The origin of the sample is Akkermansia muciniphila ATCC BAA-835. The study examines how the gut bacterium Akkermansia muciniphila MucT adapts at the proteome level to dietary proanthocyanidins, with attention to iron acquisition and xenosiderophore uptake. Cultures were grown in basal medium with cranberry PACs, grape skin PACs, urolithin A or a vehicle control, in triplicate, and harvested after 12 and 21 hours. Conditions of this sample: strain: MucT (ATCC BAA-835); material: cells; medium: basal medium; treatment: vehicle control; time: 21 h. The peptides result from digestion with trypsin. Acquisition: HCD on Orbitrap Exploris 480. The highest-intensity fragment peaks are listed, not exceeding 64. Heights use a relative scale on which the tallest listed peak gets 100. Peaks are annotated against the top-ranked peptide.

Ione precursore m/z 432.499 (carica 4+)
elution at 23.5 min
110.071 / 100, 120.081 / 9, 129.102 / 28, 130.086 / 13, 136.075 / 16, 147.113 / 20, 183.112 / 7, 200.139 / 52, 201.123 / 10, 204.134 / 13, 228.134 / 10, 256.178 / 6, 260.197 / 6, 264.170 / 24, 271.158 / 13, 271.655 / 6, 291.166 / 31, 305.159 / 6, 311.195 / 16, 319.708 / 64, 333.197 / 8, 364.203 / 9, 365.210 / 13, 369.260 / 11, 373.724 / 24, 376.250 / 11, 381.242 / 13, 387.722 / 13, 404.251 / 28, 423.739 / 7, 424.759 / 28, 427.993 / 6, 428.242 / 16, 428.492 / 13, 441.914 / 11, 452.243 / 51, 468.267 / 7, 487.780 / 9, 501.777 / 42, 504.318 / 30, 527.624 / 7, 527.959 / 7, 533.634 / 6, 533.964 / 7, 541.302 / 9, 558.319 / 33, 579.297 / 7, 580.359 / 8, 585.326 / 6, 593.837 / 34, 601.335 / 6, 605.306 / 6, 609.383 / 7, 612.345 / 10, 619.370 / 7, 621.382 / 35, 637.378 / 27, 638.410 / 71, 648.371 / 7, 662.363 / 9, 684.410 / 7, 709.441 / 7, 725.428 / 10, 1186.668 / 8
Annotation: {"147.113": "y(1) +K", "204.134": "y(2) +G", "291.166": "y(3) +S", "404.251": "y(4) +I", "271.158": "y(5)^2+ +H", "612.345": "y(6) +A", "725.428": "y(7) +L", "364.203": "y(10)^3+ +HEV", "256.178": "b(2) +VR", "369.260": "b(3) +L", "580.359": "b(5) +PN", "637.378": "b(6) +G", "387.722": "b(7)^2+ +H", "452.243": "b(8)^2+ +E", "501.777": "b(9)^2+ +V", "558.319": "b(10)^2+ +L", "1186.668": "b(11) +A", "593.837": "b(11)^2+", "662.363": "b(12)^2+ +H", "441.914": "b(12)^3+", "527.624": "b(15)^3+ +ISG", "129.102": "y(1)-H2O", "130.086": "y(1)-NH3", "468.267": "y(9)-H2O^2+", "120.081": "b(2)-NH3^2+", "619.370": "b(6)-H2O", "585.326": "b(11)-NH3^2+", "609.383": "a(6)", "427.993": "precursor-H2O^4+", "428.242": "precursor-NH3^4+", "183.112": "int IS-H2O", "201.123": "int IS", "110.071": "H immonium", "428.492": "precursor-NH3^4+ isotope", "527.959": "b(15)^3+ isotope"}
Peptide: VRLPNGHEVLAHISGK
Reliability: 99%
Runners-up: none found
PTMs: none
Matched intensity: 55%
Protein's organism: Akkermansia muciniphila